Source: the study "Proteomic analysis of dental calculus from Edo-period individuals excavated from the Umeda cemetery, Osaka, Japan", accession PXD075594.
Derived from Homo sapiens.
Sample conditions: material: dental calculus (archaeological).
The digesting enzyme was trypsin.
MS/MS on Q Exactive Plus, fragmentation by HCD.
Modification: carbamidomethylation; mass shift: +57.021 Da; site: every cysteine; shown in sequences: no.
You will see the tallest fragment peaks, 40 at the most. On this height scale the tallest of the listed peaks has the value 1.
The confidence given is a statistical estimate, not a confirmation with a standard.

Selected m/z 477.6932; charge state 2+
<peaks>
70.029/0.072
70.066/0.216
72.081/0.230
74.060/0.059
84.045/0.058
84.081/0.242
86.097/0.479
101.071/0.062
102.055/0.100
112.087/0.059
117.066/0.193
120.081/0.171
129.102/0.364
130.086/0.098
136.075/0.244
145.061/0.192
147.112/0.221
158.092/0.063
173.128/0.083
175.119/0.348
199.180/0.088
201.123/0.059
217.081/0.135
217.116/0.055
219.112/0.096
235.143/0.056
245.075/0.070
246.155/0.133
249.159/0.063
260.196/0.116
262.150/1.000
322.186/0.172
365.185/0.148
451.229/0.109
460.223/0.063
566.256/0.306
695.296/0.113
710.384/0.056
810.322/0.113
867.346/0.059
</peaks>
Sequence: SGN(+0.98)EDEFR
Reliability: 0.99
Chemical formula: C38H55N11O18; Theoretical neutral mass: 953.3727 Da; Error: -0.8 ppm; Bond coverage: 7 of 7; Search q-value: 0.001; Order taken from the database: none
Identified fragments: 84.05 [Imm-E-18]; 102.06 [Imm-E]; 112.09 [Imm-R-17]; 117.07 [a2]; 120.08 [Imm-F]; 145.06 [b2]; 158.09 [y1-17]; 175.12 [y1]; 322.19 [y2]; 451.23 [y3]; 566.26 [y4]; 695.30 [y5]; 810.32 [y6]; 867.35 [y7]